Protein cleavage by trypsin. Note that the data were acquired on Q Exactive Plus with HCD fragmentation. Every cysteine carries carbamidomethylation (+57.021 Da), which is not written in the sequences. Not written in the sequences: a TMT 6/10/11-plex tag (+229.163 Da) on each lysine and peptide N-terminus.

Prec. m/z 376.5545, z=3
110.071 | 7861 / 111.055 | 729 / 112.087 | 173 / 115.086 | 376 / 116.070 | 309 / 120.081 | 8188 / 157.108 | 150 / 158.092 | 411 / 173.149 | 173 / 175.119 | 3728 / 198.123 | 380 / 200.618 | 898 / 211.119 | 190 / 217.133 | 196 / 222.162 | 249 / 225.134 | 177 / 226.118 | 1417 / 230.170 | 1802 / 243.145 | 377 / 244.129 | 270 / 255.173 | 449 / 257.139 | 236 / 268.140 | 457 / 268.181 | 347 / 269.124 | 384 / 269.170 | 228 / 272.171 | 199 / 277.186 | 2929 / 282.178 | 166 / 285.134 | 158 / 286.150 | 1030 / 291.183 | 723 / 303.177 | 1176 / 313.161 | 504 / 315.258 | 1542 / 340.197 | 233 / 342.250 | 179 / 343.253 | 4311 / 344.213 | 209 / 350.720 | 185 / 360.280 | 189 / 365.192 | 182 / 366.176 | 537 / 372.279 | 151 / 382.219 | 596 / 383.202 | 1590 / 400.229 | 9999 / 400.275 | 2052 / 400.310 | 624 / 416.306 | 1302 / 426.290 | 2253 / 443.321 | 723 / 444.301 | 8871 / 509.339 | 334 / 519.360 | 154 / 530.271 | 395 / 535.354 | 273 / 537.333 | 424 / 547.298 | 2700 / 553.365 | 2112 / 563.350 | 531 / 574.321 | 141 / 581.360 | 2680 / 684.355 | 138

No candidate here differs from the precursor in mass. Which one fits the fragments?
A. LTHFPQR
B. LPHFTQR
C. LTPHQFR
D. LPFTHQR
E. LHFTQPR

A, that is, LTHFPQR. Compare the matched b and y ions: 10 for A, 3 for B, 4 for C, 3 for D and 5 for E.

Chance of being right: 99%
Fragment annotation: immonium H 110.071, immonium R-17 112.087, immonium F 120.081, y1-18 157.108, y1-17 158.092, y1 175.119, int PQ-28 198.123, y3(2+) 200.618, int PQ 226.118, tag ion 230.170, int HF-28 257.139, b3-18(2+) 282.178, int HF 285.134, y2-17 286.150, b3(2+) 291.183, y2 303.177, a1 315.258, b1 343.253, y3-18 382.219, y3-17 383.202, y3 400.229, a2 416.306, b2-18 426.290, b2 444.301, y4-17 530.271, y4 547.298, a3 553.365, b3-18 563.350, b3 581.360, y5 684.355